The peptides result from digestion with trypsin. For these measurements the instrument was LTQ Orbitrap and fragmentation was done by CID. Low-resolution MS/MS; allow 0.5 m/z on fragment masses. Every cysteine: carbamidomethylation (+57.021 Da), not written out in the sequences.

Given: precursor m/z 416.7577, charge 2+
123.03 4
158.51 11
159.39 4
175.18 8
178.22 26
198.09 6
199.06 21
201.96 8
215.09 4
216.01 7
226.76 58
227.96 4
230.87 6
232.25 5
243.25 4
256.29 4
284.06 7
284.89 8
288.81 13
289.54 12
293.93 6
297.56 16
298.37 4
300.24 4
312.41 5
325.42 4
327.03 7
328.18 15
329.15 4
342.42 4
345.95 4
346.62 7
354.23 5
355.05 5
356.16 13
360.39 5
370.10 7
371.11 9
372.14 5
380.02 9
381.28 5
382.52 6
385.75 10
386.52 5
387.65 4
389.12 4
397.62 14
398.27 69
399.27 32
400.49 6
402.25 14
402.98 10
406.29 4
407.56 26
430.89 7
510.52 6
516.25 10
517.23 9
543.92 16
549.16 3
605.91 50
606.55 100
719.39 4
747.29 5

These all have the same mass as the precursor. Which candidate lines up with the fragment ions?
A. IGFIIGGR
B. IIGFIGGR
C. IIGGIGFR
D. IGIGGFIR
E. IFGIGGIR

Option B. Per candidate, the matched b and y ions number 9 for A, 13 for B, 7 for C, 6 for D and 6 for E.

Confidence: 0.99
Peaks accounted for: 199.06 (a2), 226.76 (b2), 284.06 (b3), 288.81 (y3), 402.98 (a4), 407.56 (parent-H2O++), 430.89 (b4), 543.92 (b5), 605.91 (y6)